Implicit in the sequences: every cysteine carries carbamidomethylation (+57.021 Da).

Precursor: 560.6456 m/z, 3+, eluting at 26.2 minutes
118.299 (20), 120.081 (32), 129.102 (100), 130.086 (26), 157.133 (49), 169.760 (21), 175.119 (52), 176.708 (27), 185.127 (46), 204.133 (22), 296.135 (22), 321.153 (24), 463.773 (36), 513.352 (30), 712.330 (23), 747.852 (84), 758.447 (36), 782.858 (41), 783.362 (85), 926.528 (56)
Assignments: 175.119 y1, 513.352 y4, 758.447 y7, 926.528 y9, 463.773 y9²⁺, 296.135 b3, 321.153 b6²⁺, 120.081 imm F
Candidate peptides: {"TGHFTPIPAGSTPLKR": "90%"}
PTMs: none | Chemical formula: C76H122N22O21 | Precursor mass error: -0.3 ppm | Intensity explained: 35% | Bonds covered: 6 of 15 | Organism: Aspergillus brasiliensis | Neutral mass: 1678.915 Da | Order taken from the database: T1-H3, F4-P6, P8-A9, G10-T12, P13-K15

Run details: Species of origin: Aspergillus brasiliensis CBS 101740. Protease used: trypsin. Measured on Q Exactive HF.